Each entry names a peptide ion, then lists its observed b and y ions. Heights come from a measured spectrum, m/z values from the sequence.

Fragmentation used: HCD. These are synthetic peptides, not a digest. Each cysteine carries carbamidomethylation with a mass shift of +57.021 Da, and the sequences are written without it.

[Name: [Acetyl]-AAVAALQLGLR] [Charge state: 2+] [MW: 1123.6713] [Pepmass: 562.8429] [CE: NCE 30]
peak_mz;height;Annotation
175.119;100;y1+
185.092;320;b2+
284.160;849;b3+
288.203;190;y2+
345.224;360;y3+
350.229;30;y6++
355.198;729;b4+
385.748;10;y7++
421.266;40;y8++
426.235;589;b5+
458.309;270;y4+
470.801;60;y9++
539.319;190;b6+
586.367;410;y5+
667.377;20;b7+
699.451;470;y6+
770.488;639;y7+
780.461;50;b8+
837.483;10;b9+
841.525;999;y8+
940.594;50;y9+
//

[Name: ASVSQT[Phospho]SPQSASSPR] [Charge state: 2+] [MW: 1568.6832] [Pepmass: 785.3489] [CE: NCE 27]
peak_mz;height;Annotation
175.119;30;y1+
272.172;210;y2+
345.177;100;b4+
359.204;210;y3+
446.236;250;y4+
473.235;50;b5+
517.273;180;y5+
604.305;280;y6+
613.264;60;y11++
656.780;340;y12++
706.314;110;y13++
732.363;70;y7+
741.281;40;b7+
829.416;999;y8+
916.448;480;y9+
966.393;40;b9+
1053.425;40;b10+
1097.462;190;y10+
1225.521;50;y11+
1312.553;130;y12+
//

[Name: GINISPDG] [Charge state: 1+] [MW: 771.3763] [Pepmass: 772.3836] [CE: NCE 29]
peak_mz;height;Annotation
171.113;70;b2+
191.066;20;y2+
285.156;679;b3+
288.119;779;y3+
375.151;649;y4+
398.240;340;b4+
485.272;999;b5+
488.235;50;y5+
582.325;40;b6+
602.278;80;y6+
//

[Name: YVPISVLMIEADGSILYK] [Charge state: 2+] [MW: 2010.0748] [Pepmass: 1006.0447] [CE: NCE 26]
peak_mz;height;Annotation
147.113;110;y1+
263.139;220;b2+
310.176;200;y2+
360.192;160;b3+
423.260;170;y3+
473.276;70;b4+
536.344;50;y4+
560.308;60;b5+
623.376;100;y5+
659.376;110;b6+
680.398;310;y6+
772.460;80;b7+
795.425;210;y7+
866.462;460;y8+
874.979;999;y16++
903.501;140;b8+
995.504;749;y9+
1016.585;70;b9+
1108.589;719;y10+
1145.627;50;b10+
1239.629;869;y11+
1352.713;809;y12+
1451.781;180;y13+
1538.813;420;y14+
1748.950;220;y16+
//

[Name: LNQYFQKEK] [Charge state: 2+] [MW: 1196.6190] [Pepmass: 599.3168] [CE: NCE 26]
peak_mz;height;Annotation
147.113;180;y1+
228.134;400;b2+
276.155;110;y2+
356.193;280;b3+
404.250;160;y3+
485.753;340;y7++
519.256;100;b4+
526.264;40;b8++
532.309;150;y4+
542.775;999;y8++
666.325;30;b5+
679.377;440;y5+
794.383;40;b6+
842.441;679;y6+
922.478;40;b7+
970.499;559;y7+
1051.521;180;b8+
1084.542;100;y8+
//

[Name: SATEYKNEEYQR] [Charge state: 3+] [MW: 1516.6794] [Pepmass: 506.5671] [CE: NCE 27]
peak_mz;height;Annotation
159.076;230;b2+
175.119;40;y1+
233.624;10;y3++
260.124;40;b3+
303.178;40;y2+
466.241;170;y3+
483.736;100;y7++
565.267;470;y8++
595.283;100;y4+
629.789;220;y9++
672.291;50;b11++
680.325;999;b6+
715.831;70;y11++
724.326;60;y5+
838.369;140;y6+
966.464;30;y7+
1129.527;20;y8+
//

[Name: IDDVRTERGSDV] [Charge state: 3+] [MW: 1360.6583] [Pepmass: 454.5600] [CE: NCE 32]
peak_mz;height;Annotation
118.086;30;y1+
229.118;20;b2+
233.113;30;y2+
460.233;310;y8++
509.767;989;y9++
533.268;20;y5+
567.281;300;y10++
622.797;50;b11++
624.794;999;y11++
662.310;10;y6+
763.358;60;y7+
//

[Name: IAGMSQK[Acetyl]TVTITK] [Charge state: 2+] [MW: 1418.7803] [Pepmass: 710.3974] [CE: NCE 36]
peak_mz;height;Annotation
147.113;240;y1+
185.128;509;b2+
242.150;999;b3+
248.160;629;y2+
361.245;160;y3+
416.761;20;y7++
462.292;500;y4+
524.306;50;y9++
561.361;210;y5+
662.408;490;y6+
832.514;450;y7+
960.572;140;y8+
1047.604;460;y9+
1178.645;20;y10+
1235.666;250;y11+
1306.703;100;y12+
//

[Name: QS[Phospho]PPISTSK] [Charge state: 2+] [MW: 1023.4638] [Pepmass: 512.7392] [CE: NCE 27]
peak_mz;height;Annotation
147.113;160;y1+
234.145;190;y2+
296.064;290;b2+
335.193;180;y3+
365.211;340;y7++
422.225;989;y4+
535.309;160;y5+
603.254;20;b5+
632.361;999;y6+
729.414;769;y7+
896.412;70;y8+
//